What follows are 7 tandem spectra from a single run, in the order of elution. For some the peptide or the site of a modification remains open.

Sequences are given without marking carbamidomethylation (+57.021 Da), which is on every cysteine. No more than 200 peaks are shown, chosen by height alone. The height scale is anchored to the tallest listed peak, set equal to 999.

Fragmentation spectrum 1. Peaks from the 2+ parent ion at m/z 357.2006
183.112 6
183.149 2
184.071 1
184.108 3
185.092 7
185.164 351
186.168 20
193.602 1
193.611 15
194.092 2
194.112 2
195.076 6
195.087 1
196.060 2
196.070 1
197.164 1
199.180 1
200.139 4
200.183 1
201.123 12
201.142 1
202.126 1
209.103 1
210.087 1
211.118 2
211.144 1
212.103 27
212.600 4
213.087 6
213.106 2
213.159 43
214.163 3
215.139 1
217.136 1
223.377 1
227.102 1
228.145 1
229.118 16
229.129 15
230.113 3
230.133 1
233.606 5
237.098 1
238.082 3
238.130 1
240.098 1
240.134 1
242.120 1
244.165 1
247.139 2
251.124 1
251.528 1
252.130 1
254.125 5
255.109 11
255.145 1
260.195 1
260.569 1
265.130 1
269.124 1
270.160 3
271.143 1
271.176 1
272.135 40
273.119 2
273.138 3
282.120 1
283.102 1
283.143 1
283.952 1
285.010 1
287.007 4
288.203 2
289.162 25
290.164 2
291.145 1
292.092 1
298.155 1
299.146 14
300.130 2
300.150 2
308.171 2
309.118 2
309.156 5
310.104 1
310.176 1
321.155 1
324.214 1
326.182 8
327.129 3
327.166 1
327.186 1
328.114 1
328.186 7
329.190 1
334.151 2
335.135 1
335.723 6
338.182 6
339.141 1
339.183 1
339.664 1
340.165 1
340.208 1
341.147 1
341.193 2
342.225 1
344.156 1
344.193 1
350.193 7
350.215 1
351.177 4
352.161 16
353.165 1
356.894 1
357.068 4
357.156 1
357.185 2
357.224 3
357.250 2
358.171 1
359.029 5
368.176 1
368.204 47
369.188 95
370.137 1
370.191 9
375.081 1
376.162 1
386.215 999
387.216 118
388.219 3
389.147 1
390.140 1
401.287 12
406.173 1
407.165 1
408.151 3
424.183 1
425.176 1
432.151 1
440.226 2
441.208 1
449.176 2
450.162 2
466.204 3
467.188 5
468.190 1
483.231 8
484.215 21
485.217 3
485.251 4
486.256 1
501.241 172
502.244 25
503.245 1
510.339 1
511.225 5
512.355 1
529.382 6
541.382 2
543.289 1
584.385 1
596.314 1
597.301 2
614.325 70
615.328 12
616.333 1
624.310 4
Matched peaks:
230.113 y3
386.215 y4
193.611 y4^2
501.241 y5
251.124 y5^2
213.159 b2
328.186 b3
212.103 y3-H2O
368.204 y4-H2O
369.188 y4-NH3
483.231 y5-H2O
484.215 y5-NH3
242.120 y5-H2O^2
310.176 b3-H2O
185.164 a2
272.135 DR internal
186.168 a2 13C
194.112 y4^2 13C
213.106 y3-H2O 13C
214.163 b2 13C
273.138 DR internal 13C
329.190 b3 13C
370.191 y4-NH3 13C
387.216 y4 13C
388.219 y4 13C2
485.217 y5-NH3 13C
502.244 y5 13C
503.245 y5 13C2
Interpretation: LVDRGPG (40%)
Measured neutral mass: 712.387 Da

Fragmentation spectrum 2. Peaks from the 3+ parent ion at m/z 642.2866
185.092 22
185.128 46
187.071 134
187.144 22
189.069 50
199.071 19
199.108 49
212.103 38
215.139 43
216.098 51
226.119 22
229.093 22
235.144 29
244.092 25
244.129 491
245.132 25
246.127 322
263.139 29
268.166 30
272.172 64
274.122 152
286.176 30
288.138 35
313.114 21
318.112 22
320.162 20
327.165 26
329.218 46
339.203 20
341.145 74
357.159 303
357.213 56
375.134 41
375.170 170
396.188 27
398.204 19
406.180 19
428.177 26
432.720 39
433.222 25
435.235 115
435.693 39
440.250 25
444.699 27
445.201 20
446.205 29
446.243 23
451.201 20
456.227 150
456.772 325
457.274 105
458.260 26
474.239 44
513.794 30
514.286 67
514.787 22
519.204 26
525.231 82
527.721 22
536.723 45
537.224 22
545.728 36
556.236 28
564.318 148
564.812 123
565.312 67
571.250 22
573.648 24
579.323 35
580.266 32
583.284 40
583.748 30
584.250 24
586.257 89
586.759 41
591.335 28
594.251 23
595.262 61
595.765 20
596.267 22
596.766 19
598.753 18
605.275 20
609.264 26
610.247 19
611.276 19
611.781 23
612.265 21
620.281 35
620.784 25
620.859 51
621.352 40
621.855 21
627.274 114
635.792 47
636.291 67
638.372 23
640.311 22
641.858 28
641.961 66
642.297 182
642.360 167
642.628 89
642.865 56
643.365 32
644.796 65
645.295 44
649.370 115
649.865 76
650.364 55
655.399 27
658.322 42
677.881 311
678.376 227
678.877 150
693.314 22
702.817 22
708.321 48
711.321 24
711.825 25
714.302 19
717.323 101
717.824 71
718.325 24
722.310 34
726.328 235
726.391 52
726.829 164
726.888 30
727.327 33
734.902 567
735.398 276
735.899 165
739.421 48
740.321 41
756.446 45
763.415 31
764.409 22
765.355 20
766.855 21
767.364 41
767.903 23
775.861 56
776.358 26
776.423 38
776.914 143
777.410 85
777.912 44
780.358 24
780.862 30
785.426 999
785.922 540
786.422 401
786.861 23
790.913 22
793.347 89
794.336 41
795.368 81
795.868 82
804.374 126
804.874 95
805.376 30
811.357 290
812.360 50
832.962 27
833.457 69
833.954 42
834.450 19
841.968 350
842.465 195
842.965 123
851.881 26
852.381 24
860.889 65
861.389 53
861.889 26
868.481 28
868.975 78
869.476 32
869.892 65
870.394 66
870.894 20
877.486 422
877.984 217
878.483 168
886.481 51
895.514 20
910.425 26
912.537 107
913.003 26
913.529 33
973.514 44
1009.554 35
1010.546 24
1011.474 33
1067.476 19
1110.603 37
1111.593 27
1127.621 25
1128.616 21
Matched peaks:
435.235 y3
591.335 y4
432.720 y7^2
545.728 y9^2
595.262 y10^2
644.796 y11^2
726.328 y12^2
775.861 y13^2
804.374 y14^2
869.892 y15^2
580.266 y15^3
187.071 b2
318.112 b3
375.134 b4
794.336 b15^2
536.723 y9-H2O^2
586.257 y10-H2O^2
635.792 y11-H2O^2
717.323 y12-H2O^2
766.855 y13-H2O^2
795.368 y14-H2O^2
860.889 y15-H2O^2
433.222 y7^2 13C
537.224 y9-H2O^2 13C
586.759 y10-H2O^2 13C
595.765 y10^2 13C
596.267 y10^2 13C2
596.766 y10^2 13C3
636.291 y11-H2O^2 13C
645.295 y11^2 13C
717.824 y12-H2O^2 13C
718.325 y12-H2O^2 13C2
726.829 y12^2 13C
727.327 y12^2 13C2
776.358 y13^2 13C
795.868 y14-H2O^2 13C
804.874 y14^2 13C
805.376 y14^2 13C2
861.389 y15-H2O^2 13C
861.889 y15-H2O^2 13C2
870.394 y15^2 13C
870.894 y15^2 13C2
Interpretation: GEMGVYVVSDGSERPYR with an aluminium ion in place of three protons (+23.958 Da); the site is not settled (90%)
Source protein: NADH-ubiquinone oxidoreductase 49 kDa subunit-like protein (CTHT_0057080, G0SCG0) | Measured neutral mass: 1923.838 Da

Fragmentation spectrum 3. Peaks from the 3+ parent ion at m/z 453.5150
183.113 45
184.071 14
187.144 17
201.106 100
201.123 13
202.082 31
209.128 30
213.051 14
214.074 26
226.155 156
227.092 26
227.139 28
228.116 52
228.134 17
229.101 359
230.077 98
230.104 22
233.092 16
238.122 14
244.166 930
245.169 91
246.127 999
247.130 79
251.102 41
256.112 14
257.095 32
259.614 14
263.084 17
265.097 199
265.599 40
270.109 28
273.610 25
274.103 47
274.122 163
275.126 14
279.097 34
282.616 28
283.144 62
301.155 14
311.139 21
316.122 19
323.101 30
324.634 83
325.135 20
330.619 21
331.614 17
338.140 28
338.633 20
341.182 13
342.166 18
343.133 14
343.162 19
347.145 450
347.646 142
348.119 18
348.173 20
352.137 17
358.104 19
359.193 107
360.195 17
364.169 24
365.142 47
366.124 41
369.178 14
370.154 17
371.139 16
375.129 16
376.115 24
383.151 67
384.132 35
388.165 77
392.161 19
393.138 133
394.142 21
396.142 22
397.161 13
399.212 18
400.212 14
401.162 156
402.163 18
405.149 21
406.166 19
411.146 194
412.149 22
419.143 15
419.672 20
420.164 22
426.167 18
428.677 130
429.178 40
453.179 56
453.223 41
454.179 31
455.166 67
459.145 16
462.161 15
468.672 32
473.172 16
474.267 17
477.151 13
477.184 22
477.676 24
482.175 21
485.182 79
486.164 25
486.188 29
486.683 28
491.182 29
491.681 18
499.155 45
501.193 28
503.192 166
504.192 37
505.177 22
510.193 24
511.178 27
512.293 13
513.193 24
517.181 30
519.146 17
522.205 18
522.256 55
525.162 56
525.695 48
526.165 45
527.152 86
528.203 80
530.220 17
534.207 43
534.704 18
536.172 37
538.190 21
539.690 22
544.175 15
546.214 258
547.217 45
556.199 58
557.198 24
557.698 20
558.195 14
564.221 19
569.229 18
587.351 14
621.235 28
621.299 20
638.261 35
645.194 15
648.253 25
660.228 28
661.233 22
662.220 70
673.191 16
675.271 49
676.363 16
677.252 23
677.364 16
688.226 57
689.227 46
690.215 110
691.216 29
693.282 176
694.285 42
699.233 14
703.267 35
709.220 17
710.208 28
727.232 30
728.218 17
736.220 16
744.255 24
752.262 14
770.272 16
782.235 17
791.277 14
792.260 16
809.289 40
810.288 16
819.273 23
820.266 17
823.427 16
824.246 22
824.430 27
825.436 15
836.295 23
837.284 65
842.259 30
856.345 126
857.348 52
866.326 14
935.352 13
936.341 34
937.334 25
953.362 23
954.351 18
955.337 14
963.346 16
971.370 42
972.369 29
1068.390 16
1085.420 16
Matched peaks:
244.166 y2
383.151 y3
546.214 y4
273.610 y4^2
693.282 y5
347.145 y5^2
856.345 y6
428.677 y6^2
971.370 y7
1085.420 y8
274.122 b2
388.165 b3
503.192 b4
226.155 y2-H2O
227.139 y2-NH3
365.142 y3-H2O
366.124 y3-NH3
528.203 y4-H2O
265.097 y4-NH3^2
675.271 y5-H2O
338.140 y5-H2O^2
338.633 y5-NH3^2
419.672 y6-H2O^2
420.164 y6-NH3^2
953.362 y7-H2O
954.351 y7-NH3
477.184 y7-H2O^2
477.676 y7-NH3^2
1068.390 y8-NH3
534.207 y8-H2O^2
256.112 b2-H2O
370.154 b3-H2O
371.139 b3-NH3
485.182 b4-H2O
486.164 b4-NH3
246.127 a2
202.082 ND-CO internal
228.134 IN internal
230.077 ND internal
251.102 DY-CO internal
279.097 DY internal
283.144 YF-CO internal
311.139 YF internal
343.162 IND internal
393.138 NDY internal
426.167 DYF internal
245.169 y2 13C
247.130 a2 13C
265.599 y4-NH3^2 13C
275.126 b2 13C
347.646 y5^2 13C
394.142 NDY internal 13C
429.178 y6^2 13C
486.188 b4-H2O 13C
504.192 b4 13C
534.704 y8-H2O^2 13C
547.217 y4 13C
694.285 y5 13C
857.348 y6 13C
972.369 y7 13C
Interpretation: CINDYFYDPK + an aluminium ion in place of three protons (+23.958 Da) (site open) (90%)
Source protein: Uncharacterized protein (CTHT_0053570, G0SDZ7) | Measured neutral mass: 1357.523 Da

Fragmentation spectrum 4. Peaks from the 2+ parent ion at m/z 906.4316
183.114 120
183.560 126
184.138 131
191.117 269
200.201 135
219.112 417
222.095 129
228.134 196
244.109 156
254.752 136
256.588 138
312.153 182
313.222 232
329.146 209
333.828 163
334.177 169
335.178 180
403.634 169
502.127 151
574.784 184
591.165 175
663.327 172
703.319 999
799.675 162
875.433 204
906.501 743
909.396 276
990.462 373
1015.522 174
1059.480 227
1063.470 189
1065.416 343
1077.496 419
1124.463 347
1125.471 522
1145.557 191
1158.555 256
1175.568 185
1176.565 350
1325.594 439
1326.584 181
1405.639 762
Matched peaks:
228.134 b3
875.433 b10
990.462 b11
1077.496 b12
1176.565 b13
1405.639 b16
703.319 b16^2
1059.480 b12-H2O
1158.555 b13-H2O
329.146 VGGD internal
Interpretation: LGGIGPHDGADSVGGDVFAA (90%)
PTMs: none | Theoretical neutral mass: 1810.8486 Da | Precursor error: +0.0 ppm | Source protein: Putative mitochondrial outer membrane beta-barrel protein (CTHT_0046540, G0S9N6) | Measured neutral mass: 1810.849 Da | Residues whose order the peaks leave open: L1-G3, I4-A10, G14-D16, V17-A20

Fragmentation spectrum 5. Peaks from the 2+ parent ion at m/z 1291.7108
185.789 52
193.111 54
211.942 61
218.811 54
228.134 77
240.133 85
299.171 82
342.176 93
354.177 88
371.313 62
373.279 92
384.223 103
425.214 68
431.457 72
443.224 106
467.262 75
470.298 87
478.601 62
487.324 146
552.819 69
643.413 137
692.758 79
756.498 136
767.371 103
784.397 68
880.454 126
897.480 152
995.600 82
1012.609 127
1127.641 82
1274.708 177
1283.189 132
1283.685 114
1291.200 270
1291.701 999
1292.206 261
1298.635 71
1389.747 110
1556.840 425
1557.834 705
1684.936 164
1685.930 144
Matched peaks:
373.279 y3
487.324 y4
643.413 y6
756.498 y7
1012.609 y9
1127.641 y10
1274.708 y11
1556.840 y14
1684.936 y15
443.224 b5
784.397 b8
897.480 b9
470.298 y4-NH3
240.133 b3-H2O
354.177 b4-H2O
425.214 b5-H2O
767.371 b8-NH3
880.454 b9-NH3
1291.200 prec^2
228.134 LN internal
299.171 NAL internal
342.176 LNN internal
384.223 LGVN internal
1291.701 prec^2 13C
1292.206 prec^2 13C2
1557.834 y14 13C
1685.930 y15 13C
Interpretation: ASVNALNNLKPANFDQQLGVNIIK isolated at M+1 (90%)
PTMs: none | Theoretical neutral mass: 2580.4024 Da | Source protein: Mitochondrial heat shock protein 60-like protein (CTHT_0006080, G0RYB3) | Measured neutral mass: 2581.407 Da (M+1 peak) | Residues whose order the peaks leave open: A1-A5, L6-N8, P11-N13, G19-V20, I22-K24

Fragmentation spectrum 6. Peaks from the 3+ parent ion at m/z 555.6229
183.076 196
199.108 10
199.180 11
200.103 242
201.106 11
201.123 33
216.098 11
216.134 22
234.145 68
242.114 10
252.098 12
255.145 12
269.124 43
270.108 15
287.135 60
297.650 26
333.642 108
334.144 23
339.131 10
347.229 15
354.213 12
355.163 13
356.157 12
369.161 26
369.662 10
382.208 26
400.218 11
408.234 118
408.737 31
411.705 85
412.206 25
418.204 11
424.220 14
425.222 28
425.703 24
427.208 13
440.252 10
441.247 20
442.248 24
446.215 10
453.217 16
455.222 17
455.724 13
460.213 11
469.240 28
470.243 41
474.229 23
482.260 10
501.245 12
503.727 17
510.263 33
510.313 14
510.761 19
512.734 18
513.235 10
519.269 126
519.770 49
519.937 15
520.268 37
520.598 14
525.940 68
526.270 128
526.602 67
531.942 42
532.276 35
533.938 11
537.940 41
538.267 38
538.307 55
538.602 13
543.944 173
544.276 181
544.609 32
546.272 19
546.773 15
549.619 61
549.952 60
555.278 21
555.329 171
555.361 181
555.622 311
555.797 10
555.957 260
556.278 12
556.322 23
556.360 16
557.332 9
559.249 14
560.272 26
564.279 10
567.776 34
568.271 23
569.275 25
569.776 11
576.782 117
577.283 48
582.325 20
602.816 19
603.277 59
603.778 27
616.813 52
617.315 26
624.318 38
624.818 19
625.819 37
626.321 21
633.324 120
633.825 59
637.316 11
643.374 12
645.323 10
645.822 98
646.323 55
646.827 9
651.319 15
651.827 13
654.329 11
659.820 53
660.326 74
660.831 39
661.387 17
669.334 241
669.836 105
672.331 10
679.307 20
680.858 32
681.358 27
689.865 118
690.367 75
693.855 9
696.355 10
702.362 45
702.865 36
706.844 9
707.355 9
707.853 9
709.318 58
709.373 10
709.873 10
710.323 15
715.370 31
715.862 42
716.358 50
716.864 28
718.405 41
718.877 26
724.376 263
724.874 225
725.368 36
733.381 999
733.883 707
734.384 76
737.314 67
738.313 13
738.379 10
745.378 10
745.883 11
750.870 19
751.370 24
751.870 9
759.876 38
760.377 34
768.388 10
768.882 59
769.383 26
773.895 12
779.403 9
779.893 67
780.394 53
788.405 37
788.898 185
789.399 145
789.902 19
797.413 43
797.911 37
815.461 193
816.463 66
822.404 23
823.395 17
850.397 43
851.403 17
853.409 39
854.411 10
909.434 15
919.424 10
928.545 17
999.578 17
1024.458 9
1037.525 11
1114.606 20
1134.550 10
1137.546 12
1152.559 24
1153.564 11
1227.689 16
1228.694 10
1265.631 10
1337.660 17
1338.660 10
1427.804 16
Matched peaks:
234.145 y2
347.229 y3
661.387 y6
718.405 y7
815.461 y8
408.234 y8^2
928.545 y9
999.578 y10
1152.559 y11
576.782 y11^2
1265.631 y12
633.324 y12^2
689.865 y13^2
733.381 y14^2
797.413 y15^2
531.942 y15^3
200.103 b2
287.135 b3
400.218 b4
737.314 b7
850.397 b8
216.134 y2-H2O
557.332 y5-NH3
643.374 y6-H2O
1134.550 y11-H2O
567.776 y11-H2O^2
624.318 y12-H2O^2
680.858 y13-H2O^2
724.376 y14-H2O^2
788.405 y15-H2O^2
788.898 y15-NH3^2
183.076 b2-NH3
269.124 b3-H2O
270.108 b3-NH3
382.208 b4-H2O
709.318 a7
822.404 a8
549.619 prec-H2O^3
555.622 prec^3
201.123 SI internal
216.098 QS internal
242.114 PGS internal
356.157 PGSN internal
469.240 PGSNL internal
582.325 PGSNLL internal
201.106 b2 13C
408.737 y8^2 13C
532.276 y15^3 13C
549.952 prec-H2O^3 13C
555.957 prec^3 13C
577.283 y11^2 13C
624.818 y12-H2O^2 13C
633.825 y12^2 13C
681.358 y13-H2O^2 13C
690.367 y13^2 13C
710.323 a7 13C
724.874 y14-H2O^2 13C
733.883 y14^2 13C
734.384 y14^2 13C2
738.313 b7 13C
789.399 y15-NH3^2 13C
789.902 y15-NH3^2 13C2
797.911 y15^2 13C
816.463 y8 13C
851.403 b8 13C
1153.564 y11 13C
Interpretation: AQSIIDALPGSNLLSK plus a calcium ion in place of two protons (+37.947 Da), site not determined (90%)
Source protein: ATP synthase subunit 4 (CTHT_0003360, G0RZL3) | Measured neutral mass: 1663.847 Da

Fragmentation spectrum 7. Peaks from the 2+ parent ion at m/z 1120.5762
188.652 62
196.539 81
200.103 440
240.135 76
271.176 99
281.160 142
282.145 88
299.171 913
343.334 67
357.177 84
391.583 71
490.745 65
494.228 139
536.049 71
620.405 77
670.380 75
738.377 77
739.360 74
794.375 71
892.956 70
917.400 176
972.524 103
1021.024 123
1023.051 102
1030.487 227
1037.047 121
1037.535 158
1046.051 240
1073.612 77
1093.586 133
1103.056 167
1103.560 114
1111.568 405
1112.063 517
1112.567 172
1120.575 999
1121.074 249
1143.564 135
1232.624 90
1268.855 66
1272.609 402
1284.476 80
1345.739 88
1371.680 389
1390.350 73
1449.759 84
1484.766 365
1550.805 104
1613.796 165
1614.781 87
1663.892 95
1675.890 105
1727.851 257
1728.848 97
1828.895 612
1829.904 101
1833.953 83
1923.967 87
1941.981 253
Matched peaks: nothing assigned
Interpretation: no peptide assigned
Measured neutral mass: 2239.138 Da

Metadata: The sample material stems from Thermochaetoides thermophila. The protease here was trypsin. Acquired on Orbitrap Fusion Lumos with HCD.